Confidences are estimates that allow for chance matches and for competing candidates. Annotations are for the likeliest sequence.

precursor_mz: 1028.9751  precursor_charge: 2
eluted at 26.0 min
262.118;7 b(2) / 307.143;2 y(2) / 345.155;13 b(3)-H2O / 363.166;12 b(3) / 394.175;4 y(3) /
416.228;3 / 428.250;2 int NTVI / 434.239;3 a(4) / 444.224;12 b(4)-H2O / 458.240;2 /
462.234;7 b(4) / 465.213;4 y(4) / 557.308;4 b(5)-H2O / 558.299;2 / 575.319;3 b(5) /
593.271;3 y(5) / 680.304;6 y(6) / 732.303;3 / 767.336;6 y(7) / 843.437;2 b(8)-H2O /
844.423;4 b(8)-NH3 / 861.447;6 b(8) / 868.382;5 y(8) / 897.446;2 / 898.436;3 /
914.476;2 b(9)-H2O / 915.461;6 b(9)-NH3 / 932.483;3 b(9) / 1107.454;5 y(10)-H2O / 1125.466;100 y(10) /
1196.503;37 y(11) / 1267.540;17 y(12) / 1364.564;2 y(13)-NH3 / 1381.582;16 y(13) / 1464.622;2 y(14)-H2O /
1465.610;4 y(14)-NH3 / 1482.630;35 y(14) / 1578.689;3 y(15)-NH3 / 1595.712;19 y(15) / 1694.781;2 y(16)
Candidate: FNTVITNAAPC[+57.0215]TSSQASC[+57.0215]K (confidence 99%)
Modified residues: carbamidomethylation on C11 and carbamidomethylation on C18; Molecular formula: C84H137N25O31S2; Theoretical neutral mass: 2055.9354 Da; Precursor mass error: +0.1 ppm; Cleavages seen: 15 of 18; Source protein: Periplasmic oligopeptide-binding protein (oppA, A0A0D8FXN5); Neutral mass: 2055.936 Da; Specificity: one end was not made by the enzyme

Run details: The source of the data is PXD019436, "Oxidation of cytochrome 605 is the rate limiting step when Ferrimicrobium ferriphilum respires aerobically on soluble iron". The material is from Ferrimicrobium acidiphilum DSM 19497. Sample details: run type: fraction series; strain: DSM 19497; material: cells; fraction: basic reverse phase fraction 10. Digestion of the proteins employed trypsin. Instrument: Orbitrap Fusion (fragmentation by HCD).